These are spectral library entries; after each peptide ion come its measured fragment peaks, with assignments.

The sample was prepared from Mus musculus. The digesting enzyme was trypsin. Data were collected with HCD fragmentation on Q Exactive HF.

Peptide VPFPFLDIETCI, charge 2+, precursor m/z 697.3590
102.055  31 [immonium E]
120.081  21 [immonium F]
132.102  79 [y1]
169.134  13 [a2]
172.079  20
177.069  26 [internal TC-28]
187.054  21 [internal TC-18]
189.106  24
195.076  20
197.128  23 [b2]
205.064  45 [internal TC]
213.087  21
217.134  19 [internal PF-28]
218.084  10
235.111  74 [y2]
245.128  32 [internal PF]
301.338  11
326.170  9
336.159  14 [y3]
344.197  13 [b3]
358.211  18 [internal PFL]
473.240  59 [internal PFLD]
489.249  11 [internal PFPF]
586.322  19 [internal PFLDI]
588.318  12 [b5]
602.337  19 [internal PFPFL]
620.305  7
671.354  8
699.345  7
701.400  17 [b6]
715.365  22 [internal PFLDIE]
717.360  24 [internal PFPFLD]
798.406  14
816.427  100 [b7]
830.439  15
901.544  10
929.511  48 [b8]
959.489  12
1058.555  43 [b9]
1141.594  22 [b10-18]
ID confidence: 99%

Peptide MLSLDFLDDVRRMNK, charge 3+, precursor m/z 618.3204
102.055  7
104.053  29 [immonium M]
110.072  9
120.081  23 [immonium F]
129.102  10 [y1-18]
147.113  14 [y1]
172.115  22
173.092  16
173.130  9 [internal LS-28]
183.149  9
187.144  11
201.088  15
201.122  7 [internal LS]
217.137  81 [a2]
245.132  18 [b2]
258.109  10
294.181  8
296.105  8
301.163  8
301.323  20
377.182  8
385.193  29
402.234  12 [y6(2+)]
457.288  31
459.750  12 [y7(2+)]
520.276  25
629.318  9
647.339  24 [y10(2+)]
691.338  8
692.345  9
704.854  21 [y11(2+)]
720.391  22
740.863  26
761.394  14 [y12(2+)]
796.396  13 [y13-17(2+)]
804.911  100 [y13(2+)]
823.383  7
833.475  18
861.453  23 [y14(2+)]
1037.564  18
ID confidence: 99%

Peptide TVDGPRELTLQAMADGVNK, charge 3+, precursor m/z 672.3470
101.071  31 [immonium Q]
120.081  100
129.102  31 [y1-18]
130.087  20 [y1-17]
136.076  28
147.113  47 [y1]
159.091  16
173.128  94 [a2]
201.123  33 [b2]
219.149  88
243.109  18
247.144  28
260.197  17
261.156  31 [y2]
288.082  26
417.245  22 [y4]
531.744  22
532.273  17 [y5]
603.309  40 [y6]
697.388  17
724.374  17
725.374  29
734.350  40 [y7]
735.343  14
805.385  48 [y8]
815.417  26
850.439  19 [y16(2+)]
854.411  17
855.409  32
907.950  17 [y17(2+)]
908.457  24 [y17(2+)+i]
916.426  15 [y9-17]
933.441  15 [y9]
951.495  23 [b9-18]
966.441  16
969.503  33 [b9]
983.466  20
1082.588  24 [b10]
1096.516  26
1097.517  64
ID confidence: 99%

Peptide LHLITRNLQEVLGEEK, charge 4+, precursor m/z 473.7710
102.055  26 [immonium E]
110.071  14 [immonium H]
129.102  40 [y1-18]
130.086  16 [y1-17]
147.113  31 [y1]
166.061  19
187.071  12 [internal GE]
223.155  18 [a2]
234.123  25
251.150  100 [b2]
258.144  30 [y2-18]
261.156  16
276.155  36 [y2]
364.235  33 [b3]
414.235  19
424.758  24 [b7(2+)]
449.235  19
462.219  89 [y4]
467.304  18
481.302  22 [b8(2+)]
488.786  13
489.813  26
527.320  14
545.333  41 [b9(2+)]
546.250  13
553.309  21
563.278  46
575.303  90 [y5]
609.851  54 [b10(2+)]
610.353  64 [b10(2+)+i]
628.366  20
629.368  20
676.362  24
677.363  27
741.449  15
742.463  25
743.457  15
839.511  14
855.463  19
968.548  35
ID confidence: 99%